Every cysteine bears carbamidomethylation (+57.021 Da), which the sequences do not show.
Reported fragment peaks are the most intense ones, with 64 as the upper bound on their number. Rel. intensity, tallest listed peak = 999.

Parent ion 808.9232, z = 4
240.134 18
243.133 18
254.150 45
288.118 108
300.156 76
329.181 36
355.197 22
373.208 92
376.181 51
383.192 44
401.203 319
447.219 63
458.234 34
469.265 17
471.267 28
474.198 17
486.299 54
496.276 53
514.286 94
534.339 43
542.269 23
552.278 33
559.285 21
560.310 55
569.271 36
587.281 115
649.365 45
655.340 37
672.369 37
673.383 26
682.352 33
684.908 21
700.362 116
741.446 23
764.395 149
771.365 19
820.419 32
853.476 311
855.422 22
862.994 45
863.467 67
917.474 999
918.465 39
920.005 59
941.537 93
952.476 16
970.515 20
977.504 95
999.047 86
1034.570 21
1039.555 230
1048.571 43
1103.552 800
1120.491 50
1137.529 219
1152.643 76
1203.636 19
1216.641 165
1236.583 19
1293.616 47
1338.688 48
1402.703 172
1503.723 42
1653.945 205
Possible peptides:
1. RGLLGSVVRPGYILGDANTGVCNVDDFLVR: fairly confident
Modifications: only the fixed ones; Formula: C141H230N42O43S; Monoisotopic mass: 3231.6823 Da; Cleavages seen: 13 of 29; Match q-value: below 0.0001; From protein: Alpha-aminoadipate reductase (SMACR_01210, A0A8S8ZNX2); Position in protein: 948-977; Protein's organism: Sordaria macrospora
Fragment ions: y9+ 1137.529, b16+ 1653.945, y6+ 764.395, y8+ 977.504, b20++ 999.047, y7+ 863.467, b18++ 920.005, y9-NH3+ 1120.491, y11+ 1293.616, y5+ 649.365, b17++ 862.994, y4+ 534.339, b21++ 1048.571, y9++ 569.271, b14++ 741.446, b13++ 684.908, y10+ 1236.583
Probably mixed in: ITGEIWPM(+15.99)ILAGGDK, 2+, precursor 808.92. Ions: y4+ 376.181, b4+ 401.203, y5+ 447.219, b5+ 514.286, y7+ 673.383, b6+ 700.362, y8+ 820.419, y9+ 917.474, y10+ 1103.552, y11+ 1216.641, y13+ 1402.703

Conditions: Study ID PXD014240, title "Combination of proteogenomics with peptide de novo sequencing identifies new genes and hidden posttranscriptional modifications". The sample material stems from Sordaria macrospora. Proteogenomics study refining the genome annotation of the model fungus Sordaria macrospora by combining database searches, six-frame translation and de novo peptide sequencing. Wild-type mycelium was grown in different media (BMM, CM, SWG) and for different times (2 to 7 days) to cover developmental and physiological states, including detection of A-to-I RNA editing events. Experimental condition: strain: R19027 (wild type); genotype: wild type; genome: PRJNA391581; material: mycelium; time: 7 days; medium: BMM liquid medium; method: trypsin digestion, pH 8. Digestion was done with trypsin.